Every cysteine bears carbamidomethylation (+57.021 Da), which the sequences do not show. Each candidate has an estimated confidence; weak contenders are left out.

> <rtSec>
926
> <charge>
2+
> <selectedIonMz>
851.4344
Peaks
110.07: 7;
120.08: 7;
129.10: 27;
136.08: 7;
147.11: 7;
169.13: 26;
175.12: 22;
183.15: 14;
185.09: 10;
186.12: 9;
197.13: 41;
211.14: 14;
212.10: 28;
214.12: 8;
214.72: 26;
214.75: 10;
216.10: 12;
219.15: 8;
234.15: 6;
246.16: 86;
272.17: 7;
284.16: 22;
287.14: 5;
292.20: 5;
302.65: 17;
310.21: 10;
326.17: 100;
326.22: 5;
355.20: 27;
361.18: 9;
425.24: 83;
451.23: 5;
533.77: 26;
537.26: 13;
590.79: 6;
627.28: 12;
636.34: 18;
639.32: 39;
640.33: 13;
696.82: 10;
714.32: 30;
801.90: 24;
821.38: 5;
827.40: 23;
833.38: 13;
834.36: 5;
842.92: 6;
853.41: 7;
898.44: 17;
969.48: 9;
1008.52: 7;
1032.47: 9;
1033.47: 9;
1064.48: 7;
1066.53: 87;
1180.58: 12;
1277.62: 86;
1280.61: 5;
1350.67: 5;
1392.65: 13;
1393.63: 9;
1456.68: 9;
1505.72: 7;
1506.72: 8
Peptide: VPLDPNPAALSHEDAR (confidence 0.99)
Molecular formula: C73H116N22O25 | Bonds covered: 14 of 15 | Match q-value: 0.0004 | Precursor neutral mass: 1700.854 Da | Stretches of unproven order: H12-E13
Fragment ions:
immonium H 110.07
a2 169.13
y1 175.12
internal-PL-CO 183.15
b2 197.13
internal-PL 211.14
internal-PN 212.10
y2 246.16
b3-H2O 292.20
b3 310.21
internal-PLD 326.17
y3 361.18
b4 425.24
internal-PNPAA 451.23
y10²⁺ 533.77
internal-PLDPN 537.26
y11²⁺ 590.79
y5 627.28
b6 636.34
y12²⁺ 639.32
y13²⁺ 696.82
y6 714.32
y15²⁺ 801.90
y7 827.40
prec-NH3²⁺ 842.92
y8 898.44
y9 969.48
y10 1066.53
y11 1180.58
y12 1277.62
y13 1392.65
y14 1505.72
y14 iso1 1506.72

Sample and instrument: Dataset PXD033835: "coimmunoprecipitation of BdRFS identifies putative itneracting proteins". The biological source of the sample is Brachypodium distachyon. Sample conditions: material: leaf; health: healthy; extract: co-immunoprecipitation eluate, in-gel trypsin digest. Enzyme used for proteolysis: trypsin. Instrument used: Q Exactive HF. Fragmentation used: HCD.